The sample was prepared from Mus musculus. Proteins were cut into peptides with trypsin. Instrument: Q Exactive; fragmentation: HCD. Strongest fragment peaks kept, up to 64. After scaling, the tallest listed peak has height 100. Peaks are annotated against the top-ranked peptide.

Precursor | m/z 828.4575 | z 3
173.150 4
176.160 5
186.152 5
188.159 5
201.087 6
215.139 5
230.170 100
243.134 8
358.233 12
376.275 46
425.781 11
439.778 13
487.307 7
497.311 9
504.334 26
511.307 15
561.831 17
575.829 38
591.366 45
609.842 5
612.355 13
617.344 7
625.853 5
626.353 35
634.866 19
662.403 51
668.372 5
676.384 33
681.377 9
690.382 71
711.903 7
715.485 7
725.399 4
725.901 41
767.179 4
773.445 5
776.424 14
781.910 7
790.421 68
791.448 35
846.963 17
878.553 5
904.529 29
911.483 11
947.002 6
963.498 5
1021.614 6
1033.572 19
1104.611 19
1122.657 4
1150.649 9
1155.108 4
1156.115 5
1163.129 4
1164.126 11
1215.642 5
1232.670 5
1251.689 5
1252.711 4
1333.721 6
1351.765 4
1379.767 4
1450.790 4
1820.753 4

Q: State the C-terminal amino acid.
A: That is lysine (K).

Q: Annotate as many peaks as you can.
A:
cleaved tag	230.170
b(7)²⁺	690.382
b(9)²⁺	790.421
y(4)	662.403
y(1)	376.275
y(3)	591.366
b(8)²⁺	725.901
b(5)²⁺	575.829
b(6)²⁺	626.353
y(5)	791.448
y(6)	904.529
y(2)	504.334
y(7)	1033.572
y(8)	1104.611
b(10)²⁺	846.963
b(4)²⁺	511.307
b(3)²⁺	439.778
b(1)	358.233
b(11)²⁺	911.483
b(5)	1150.649
b(7)-H2O²⁺	681.377
int. EL	243.134
b(6)-H2O²⁺	617.344
b(9)-NH3²⁺	781.910
y(2)-NH3	487.307
b(2)	715.485
b(4)	1021.614
b(12)²⁺	947.002
int. AE	201.087
y(10)	1333.721
b(3)	878.553
int. EL-CO	215.139
b(6)	1251.689
y(9)	1232.670
y(9)-NH3	1215.642
b(7)	1379.767
b(8)	1450.790
a(5)	1122.657
a(7)	1351.765
b(6)+i	1252.711

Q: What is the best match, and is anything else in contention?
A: (tmt)-QK(tmt)YE(me)ETQAELEASQK(tmt) [fairly high, 90%]

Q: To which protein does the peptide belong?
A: Myosin-4 (Myh4, Q5SX39), residues 1462 to 1476.

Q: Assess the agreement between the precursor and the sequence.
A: From the calculated m/z, 828.4581, an error of -0.7 ppm follows.

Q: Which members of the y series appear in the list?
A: y1, y2, y3, y4, y5, y6, y7, y8, y9 and y10.